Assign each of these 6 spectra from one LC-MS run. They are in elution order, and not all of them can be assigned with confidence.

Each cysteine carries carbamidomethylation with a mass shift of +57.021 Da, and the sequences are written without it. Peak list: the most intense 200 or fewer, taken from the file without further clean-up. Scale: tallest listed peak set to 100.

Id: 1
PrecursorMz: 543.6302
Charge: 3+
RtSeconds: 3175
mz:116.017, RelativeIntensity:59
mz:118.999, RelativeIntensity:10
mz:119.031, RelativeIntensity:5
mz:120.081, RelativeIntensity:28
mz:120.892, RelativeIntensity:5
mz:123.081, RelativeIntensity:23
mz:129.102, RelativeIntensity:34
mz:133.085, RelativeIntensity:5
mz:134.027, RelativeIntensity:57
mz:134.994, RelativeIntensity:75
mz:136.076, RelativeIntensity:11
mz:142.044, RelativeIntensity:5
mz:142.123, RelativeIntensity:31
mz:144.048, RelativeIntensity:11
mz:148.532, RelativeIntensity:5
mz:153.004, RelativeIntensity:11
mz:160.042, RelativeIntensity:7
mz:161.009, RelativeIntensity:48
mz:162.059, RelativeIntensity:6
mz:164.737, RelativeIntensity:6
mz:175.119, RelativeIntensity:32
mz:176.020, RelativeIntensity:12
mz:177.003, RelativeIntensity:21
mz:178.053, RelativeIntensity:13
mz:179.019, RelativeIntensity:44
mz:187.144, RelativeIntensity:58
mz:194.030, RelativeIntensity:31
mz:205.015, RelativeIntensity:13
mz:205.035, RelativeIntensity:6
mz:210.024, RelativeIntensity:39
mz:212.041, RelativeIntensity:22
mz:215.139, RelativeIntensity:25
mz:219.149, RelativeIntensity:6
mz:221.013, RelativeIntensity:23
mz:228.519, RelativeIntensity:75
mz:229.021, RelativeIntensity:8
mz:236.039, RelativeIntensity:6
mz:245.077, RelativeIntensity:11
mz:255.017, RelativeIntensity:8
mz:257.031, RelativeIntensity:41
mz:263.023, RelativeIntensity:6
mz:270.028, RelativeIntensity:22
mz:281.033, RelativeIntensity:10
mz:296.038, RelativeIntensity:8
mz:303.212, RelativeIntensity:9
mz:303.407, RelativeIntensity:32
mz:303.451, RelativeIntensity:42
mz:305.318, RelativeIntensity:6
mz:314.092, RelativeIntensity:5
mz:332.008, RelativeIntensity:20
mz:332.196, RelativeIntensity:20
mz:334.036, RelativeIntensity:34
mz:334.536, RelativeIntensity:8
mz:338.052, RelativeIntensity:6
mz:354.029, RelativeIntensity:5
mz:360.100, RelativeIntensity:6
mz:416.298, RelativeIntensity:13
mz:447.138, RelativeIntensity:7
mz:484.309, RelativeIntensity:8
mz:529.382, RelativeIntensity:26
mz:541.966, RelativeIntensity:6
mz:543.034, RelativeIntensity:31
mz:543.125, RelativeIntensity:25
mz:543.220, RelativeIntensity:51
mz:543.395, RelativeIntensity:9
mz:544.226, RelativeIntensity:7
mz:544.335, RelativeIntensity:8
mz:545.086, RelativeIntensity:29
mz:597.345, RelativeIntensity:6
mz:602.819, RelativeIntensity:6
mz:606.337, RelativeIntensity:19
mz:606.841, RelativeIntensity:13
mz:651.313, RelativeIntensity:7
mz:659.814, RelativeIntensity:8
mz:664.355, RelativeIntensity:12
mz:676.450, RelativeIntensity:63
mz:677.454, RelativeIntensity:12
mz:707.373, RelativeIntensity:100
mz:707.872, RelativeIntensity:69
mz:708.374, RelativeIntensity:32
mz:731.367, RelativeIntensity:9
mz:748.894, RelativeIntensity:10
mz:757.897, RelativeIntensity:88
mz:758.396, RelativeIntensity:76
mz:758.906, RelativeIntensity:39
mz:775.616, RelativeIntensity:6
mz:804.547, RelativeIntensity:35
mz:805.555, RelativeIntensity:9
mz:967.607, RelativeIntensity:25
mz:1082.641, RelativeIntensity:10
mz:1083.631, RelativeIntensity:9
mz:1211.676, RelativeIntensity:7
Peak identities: 707.373 y11(2+) | 757.897 y12(2+) | 758.396 y12(2+) M+1 | 707.872 y11(2+) M+1 | 676.450 y5 | 187.144 a2 | 804.547 y6 | 708.374 y11(2+) M+2 | 175.119 y1 | 120.081 imm. F | 529.382 y4 | 967.607 y7 | 215.139 b2 | 606.337 y9(2+) | 416.298 y3 | 606.841 y9(2+) M+1 | 677.454 y5 M+1 | 136.076 imm. Y | 748.894 y12-H2O(2+) | 1082.641 y8 | 805.555 y6 M+1 | 303.212 y2 | 484.309 y7(2+) | 1211.676 y9 | 447.138 int. SDED | 597.345 y9-H2O(2+)
Possible identities: {"ITSDEDYKFLIKR isolated at M+1": "firm"}
Mods: none; Share of listed intensity explained: 38%; Backbone bonds with an ion: 11 of 12; From protein: [histone H3]-lysine(36) N-trimethyltransferase (Dvir\GJ13235, B4LGJ8); Residues the ladder does not order: S3-D4

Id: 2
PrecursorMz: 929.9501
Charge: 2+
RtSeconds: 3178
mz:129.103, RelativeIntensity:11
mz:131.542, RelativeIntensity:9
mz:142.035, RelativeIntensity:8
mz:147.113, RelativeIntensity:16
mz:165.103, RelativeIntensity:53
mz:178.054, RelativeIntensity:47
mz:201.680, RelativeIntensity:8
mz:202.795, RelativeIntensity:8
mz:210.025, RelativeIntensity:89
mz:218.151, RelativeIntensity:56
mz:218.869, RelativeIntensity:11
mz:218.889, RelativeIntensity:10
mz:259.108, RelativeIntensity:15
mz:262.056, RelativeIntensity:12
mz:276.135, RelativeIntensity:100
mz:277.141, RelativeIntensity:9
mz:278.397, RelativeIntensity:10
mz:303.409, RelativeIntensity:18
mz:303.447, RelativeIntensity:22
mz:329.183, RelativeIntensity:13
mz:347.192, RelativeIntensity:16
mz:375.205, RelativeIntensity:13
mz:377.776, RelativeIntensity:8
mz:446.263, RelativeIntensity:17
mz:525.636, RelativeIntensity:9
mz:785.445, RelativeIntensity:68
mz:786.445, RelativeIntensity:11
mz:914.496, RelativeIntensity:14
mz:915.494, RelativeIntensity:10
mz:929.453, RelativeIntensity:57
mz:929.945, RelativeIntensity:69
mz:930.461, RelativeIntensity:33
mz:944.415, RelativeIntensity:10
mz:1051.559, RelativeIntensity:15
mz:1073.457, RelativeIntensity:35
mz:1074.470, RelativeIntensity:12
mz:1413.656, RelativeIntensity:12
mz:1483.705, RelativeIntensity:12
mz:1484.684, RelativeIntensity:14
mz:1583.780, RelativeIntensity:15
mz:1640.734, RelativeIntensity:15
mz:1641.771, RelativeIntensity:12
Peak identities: 276.135 b2 | 785.445 y7 | 929.453 precursor(2+) | 218.151 y2 | 1073.457 b9 | 446.263 y4 | 147.113 y1 | 347.192 y3 | 259.108 b2-NH3 | 1051.559 y9 | 1640.734 b14 | 914.496 y8 | 375.205 b3 | 329.183 y3-H2O | 1483.705 y13 | 786.445 y7 M+1 | 129.103 y1-H2O | 915.494 y8 M+1 | 944.415 b8 | 277.141 b2 M+1
Possible identities: {"FQVDSETHEPLEVEAK isolated at M+1": "firm"}
Mods: none; Share of listed intensity explained: 51%; Backbone bonds with an ion: 9 of 15; From protein: Exosome complex exonuclease RRP44 (Dvir\GJ23805, B4LXN5); Residues the ladder does not order: F1-Q2, D4-T7, P10-E12

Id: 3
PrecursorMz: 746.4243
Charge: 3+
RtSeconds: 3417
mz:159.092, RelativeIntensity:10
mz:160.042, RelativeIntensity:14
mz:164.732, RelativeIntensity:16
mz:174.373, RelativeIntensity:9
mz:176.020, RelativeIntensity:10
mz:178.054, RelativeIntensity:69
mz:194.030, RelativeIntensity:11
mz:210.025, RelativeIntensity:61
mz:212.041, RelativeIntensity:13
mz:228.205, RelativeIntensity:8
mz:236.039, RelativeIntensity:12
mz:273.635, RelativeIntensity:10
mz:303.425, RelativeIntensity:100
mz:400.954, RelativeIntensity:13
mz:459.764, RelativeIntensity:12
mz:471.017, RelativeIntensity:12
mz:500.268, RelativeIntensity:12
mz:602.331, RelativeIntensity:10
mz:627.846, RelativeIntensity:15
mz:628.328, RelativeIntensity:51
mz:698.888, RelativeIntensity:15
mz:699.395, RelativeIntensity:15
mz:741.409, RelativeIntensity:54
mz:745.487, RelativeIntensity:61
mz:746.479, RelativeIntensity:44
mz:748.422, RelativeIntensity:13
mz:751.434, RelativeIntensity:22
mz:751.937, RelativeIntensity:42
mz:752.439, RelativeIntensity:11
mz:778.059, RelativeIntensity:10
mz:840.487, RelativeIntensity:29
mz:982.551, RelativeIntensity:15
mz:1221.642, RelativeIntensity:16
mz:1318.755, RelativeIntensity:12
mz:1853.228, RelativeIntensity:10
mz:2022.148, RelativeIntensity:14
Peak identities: 741.409 y7 | 628.328 y6 | 840.487 y8 | 698.888 b15(2+) | 699.395 b15(2+) M+1 | 982.551 y10 | 627.846 b13(2+) | 748.422 b16(2+) | 1318.755 y14 | 459.764 b9(2+) | 500.268 y4
Possible identities: {"KAPKPAMPPPPAAAAVIGAPMPR isolated at M+1": "good"}
Mods: none; Share of listed intensity explained: 29%; Backbone bonds with an ion: 6 of 22; From protein: Uncharacterized protein, isoform B (Dvir\GJ21083, B4LN51); Residues the ladder does not order: K1-P9, P10-A13, G18-A19, P20-R23

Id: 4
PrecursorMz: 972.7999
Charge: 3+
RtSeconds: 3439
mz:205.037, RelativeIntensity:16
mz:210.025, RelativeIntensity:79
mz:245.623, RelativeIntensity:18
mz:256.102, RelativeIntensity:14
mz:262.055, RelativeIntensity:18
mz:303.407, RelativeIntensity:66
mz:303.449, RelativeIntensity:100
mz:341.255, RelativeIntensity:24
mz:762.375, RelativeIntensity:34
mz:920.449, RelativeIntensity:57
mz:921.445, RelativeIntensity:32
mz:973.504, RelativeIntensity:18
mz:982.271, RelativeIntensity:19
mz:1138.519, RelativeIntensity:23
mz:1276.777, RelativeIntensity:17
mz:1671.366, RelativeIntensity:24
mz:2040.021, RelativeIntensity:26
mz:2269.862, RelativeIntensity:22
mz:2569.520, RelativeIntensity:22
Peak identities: 920.449 y9 | 762.375 y7 | 921.445 y9 M+1 | 341.255 b3 | 1138.519 y11
Possible identities: {"KLVPLDYDDNISNSTTSMSASQTAAER isolated at M+2": "tentative"}

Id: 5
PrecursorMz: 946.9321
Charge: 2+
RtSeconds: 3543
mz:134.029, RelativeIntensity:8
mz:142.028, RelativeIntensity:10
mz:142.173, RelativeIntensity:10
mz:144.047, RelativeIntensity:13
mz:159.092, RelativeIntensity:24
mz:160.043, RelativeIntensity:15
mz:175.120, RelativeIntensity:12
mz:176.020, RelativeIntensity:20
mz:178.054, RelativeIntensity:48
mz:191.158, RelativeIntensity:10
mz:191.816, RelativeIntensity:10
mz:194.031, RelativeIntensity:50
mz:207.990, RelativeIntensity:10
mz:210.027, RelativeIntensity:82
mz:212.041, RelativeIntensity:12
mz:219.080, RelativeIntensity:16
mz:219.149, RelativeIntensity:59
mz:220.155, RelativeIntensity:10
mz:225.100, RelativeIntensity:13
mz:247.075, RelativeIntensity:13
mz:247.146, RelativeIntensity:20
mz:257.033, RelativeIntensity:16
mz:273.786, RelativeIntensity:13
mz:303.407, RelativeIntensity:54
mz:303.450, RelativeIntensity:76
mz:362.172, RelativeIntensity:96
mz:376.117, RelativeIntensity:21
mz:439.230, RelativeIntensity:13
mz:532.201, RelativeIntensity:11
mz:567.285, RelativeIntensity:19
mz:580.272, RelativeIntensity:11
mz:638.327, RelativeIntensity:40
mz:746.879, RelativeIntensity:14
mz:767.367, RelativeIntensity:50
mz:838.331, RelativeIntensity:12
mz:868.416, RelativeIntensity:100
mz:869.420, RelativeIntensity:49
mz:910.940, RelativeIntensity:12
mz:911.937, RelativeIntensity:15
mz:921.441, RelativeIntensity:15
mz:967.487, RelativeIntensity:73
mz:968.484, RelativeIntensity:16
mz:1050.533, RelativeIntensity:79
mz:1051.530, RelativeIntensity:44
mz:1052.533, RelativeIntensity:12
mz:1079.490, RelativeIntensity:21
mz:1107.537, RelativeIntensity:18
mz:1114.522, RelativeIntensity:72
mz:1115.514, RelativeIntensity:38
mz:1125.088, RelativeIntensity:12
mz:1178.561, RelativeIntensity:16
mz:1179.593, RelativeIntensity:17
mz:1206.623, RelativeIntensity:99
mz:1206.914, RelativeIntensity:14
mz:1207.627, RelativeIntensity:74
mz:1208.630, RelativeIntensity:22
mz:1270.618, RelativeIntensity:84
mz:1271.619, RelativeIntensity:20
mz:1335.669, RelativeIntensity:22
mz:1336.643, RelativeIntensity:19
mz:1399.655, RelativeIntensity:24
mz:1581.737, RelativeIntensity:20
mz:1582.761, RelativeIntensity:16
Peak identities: 868.416 y7 | 362.172 b3 | 1270.618 y11 | 967.487 y8 | 1114.522 y9 | 219.149 a2 | 767.367 y6 | 869.420 y7 M+1 | 638.327 y5 | 1399.655 y12 | 376.117 int. DME | 247.146 b2 | 1271.619 y11 M+1 | 567.285 y4 | 968.484 y8 M+1 | 219.080 int. DM-CO | 439.230 y3 | 247.075 int. DM | 175.120 y1 | 220.155 a2 M+1
Possible identities: {"FVDMEGVM[+15.9949]VTEAQYTR isolated at M+1": "firm"}
Mods: oxidation on M8; Share of listed intensity explained: 42%; Backbone bonds with an ion: 12 of 15; From protein: Nuclear nucleic acid-binding protein C1D (Dvir\GJ18423, B4MCF6); Residues the ladder does not order: F1-V2, G6-V7, Y14-T15

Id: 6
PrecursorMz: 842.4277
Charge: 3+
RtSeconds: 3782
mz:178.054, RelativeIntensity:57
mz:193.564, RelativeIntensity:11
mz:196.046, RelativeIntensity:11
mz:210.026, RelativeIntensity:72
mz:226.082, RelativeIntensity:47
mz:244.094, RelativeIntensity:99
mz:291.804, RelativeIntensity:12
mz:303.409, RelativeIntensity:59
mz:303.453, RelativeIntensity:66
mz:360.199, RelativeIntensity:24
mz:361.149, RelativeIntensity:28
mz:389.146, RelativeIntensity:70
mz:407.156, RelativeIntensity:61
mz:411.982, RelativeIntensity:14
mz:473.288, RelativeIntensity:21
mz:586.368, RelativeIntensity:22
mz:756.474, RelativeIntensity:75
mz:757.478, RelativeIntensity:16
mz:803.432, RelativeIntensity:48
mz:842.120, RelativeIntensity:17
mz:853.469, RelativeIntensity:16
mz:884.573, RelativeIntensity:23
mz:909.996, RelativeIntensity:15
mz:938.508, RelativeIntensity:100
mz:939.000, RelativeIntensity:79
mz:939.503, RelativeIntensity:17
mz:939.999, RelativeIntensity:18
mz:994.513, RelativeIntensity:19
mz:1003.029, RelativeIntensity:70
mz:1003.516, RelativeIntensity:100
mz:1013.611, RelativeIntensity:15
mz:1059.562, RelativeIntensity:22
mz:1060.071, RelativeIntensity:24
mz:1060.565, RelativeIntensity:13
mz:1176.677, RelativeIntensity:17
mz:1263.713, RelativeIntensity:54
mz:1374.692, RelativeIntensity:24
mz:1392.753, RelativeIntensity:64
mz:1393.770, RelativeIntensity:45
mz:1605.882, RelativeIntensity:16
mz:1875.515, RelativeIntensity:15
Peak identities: 938.508 y17(2+) | 244.094 b2 | 756.474 y7 | 389.146 b3-H2O | 1003.029 y18(2+) | 1392.753 y12 | 407.156 b3 | 1263.713 y11 | 803.432 y14(2+) | 226.082 b2-H2O | 1060.071 y19(2+) M+1 | 360.199 y3 | 884.573 y8 | 1059.562 y19(2+) | 586.368 y5 | 473.288 y4 | 994.513 y18-NH3(2+) | 1176.677 y10 | 1605.882 y14 | 757.478 y7 M+1 | 1013.611 y9 | 909.996 y16(2+) | 1060.565 y19(2+) M+2
Possible identities: {"ENYLEGNVNVESYEKGILIQGR isolated at M+1": "firm"}
Mods: none; Share of listed intensity explained: 59%; Backbone bonds with an ion: 15 of 21; From protein: Exosome complex exonuclease RRP44 (Dvir\GJ23805, B4LXN5); Residues the ladder does not order: E1-N2, N7-V8, N9-V10, G16-I17, Q20-R22

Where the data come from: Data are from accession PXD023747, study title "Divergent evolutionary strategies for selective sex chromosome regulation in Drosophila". Derived from Drosophila virilis. Sample details: treatment: FLAG-only control pull-down; extract: anti-FLAG affinity purification, on-bead tryptic digest. The proteins had been digested by trypsin. The mass spectrometer used was Q Exactive HF, with HCD as the fragmentation method.